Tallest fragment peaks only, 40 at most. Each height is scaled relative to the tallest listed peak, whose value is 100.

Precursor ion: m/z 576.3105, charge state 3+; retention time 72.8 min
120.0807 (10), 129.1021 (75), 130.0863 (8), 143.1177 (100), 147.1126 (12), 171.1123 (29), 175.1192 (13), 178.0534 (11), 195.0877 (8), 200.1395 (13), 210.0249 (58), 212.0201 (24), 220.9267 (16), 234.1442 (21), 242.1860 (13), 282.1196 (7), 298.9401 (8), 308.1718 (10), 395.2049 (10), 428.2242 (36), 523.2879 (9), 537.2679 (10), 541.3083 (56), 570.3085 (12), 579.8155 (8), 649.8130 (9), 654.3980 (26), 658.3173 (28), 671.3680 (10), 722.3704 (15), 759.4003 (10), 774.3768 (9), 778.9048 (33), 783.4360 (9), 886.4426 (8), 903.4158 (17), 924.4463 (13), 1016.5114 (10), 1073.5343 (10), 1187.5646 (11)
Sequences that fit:
* GILKKGDECELLGHSK | 0.99
PTMs: none
Molecular formula: C74H127N21O24S
Theoretical neutral mass: 1725.9084 Da
Mass error: +0.8 ppm
Matched intensity: 67%
Backbone bonds with an ion: 10 of 15
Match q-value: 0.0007
From protein: Elongation factor Tu, mitochondrial (TUFM, P49411)
Residues: 285-300
Neutral mass: 1725.910 Da
Order not shown by the fragments: G1-I2, K5-E8, G13-H14
Ions assigned:
147.11: y1
234.14: y2
428.22: y4
541.31: y5
654.40: y6
783.44: y7
886.44: y8
658.32: y12++
722.37: y13++
778.90: y14++
171.11: b2
1073.53: b10
537.27: b10++
129.10: y1-H2O
130.09: y1-NH3
143.12: a2
570.31: precursor-H2O+++
195.09: internal GH
242.19: internal LK
282.12: internal GHS
308.17: internal LGH
395.20: internal LGHS

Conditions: Species listed for the study: Homo sapiens and Mus musculus. The digestion used trypsin. Measured on Q Exactive.